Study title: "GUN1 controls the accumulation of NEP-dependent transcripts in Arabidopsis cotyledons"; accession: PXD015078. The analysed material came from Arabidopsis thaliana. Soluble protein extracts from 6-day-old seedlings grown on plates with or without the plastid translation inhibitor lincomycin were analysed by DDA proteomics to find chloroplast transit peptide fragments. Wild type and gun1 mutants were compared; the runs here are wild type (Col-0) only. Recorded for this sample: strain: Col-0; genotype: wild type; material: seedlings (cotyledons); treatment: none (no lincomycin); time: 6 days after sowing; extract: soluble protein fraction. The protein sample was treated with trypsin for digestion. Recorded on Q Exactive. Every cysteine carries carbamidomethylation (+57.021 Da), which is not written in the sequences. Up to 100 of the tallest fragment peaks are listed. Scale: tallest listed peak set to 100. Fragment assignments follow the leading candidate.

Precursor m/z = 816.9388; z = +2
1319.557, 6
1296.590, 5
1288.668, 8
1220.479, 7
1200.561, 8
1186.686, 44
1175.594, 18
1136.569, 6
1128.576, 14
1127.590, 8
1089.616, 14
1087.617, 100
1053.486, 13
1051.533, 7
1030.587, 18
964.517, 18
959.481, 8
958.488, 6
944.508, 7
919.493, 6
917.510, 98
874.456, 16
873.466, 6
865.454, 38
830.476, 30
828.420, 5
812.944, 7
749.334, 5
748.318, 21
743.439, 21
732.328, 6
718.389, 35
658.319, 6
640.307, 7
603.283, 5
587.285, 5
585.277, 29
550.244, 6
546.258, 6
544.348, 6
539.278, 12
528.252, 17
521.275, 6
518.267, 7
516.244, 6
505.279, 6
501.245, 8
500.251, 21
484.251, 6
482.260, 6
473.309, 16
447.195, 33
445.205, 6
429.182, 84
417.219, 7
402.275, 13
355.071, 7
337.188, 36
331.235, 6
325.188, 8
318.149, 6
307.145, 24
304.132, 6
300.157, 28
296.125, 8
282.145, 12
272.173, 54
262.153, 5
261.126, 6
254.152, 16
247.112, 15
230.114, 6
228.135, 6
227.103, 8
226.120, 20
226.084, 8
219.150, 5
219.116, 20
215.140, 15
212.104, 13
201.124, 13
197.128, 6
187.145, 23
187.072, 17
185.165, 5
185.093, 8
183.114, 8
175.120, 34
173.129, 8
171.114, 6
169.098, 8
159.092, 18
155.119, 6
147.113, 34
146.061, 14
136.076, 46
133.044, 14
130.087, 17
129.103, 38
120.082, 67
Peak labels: 147.113 y1 | 331.235 y3 | 402.275 y4 | 473.309 y5 | 544.348 y6 | 743.439 y9 | 830.476 y10 | 917.510 y11 | 1030.587 y12 | 1087.617 y13 | 1186.686 y14 | 187.072 b2 | 300.157 b3 | 447.195 b4 | 546.258 b5 | 603.283 b6 | 129.103 y1-18 | 130.087 y1-17 | 282.145 b3-18 | 429.182 b4-18 | 482.260 b5-64 | 528.252 b5-18 | 585.277 b6-18 | 518.267 a5 | 304.132 int M[Oxidation]VG | 318.149 int GLM[Oxidation] | 417.219 int GLM[Oxidation]V
Peptide: EGLM[Oxidation]VGISSGAAAAAAIK (0.99)
Elemental formula: C69H121N19O24S
Monoisotopic mass: 1631.8553 Da
Mass error: +4.8 ppm
Bonds covered: 13 of 17
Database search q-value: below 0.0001
Neutral mass: 1631.863 Da
Order taken from the database: E1-G2, G10-A12, A16-I17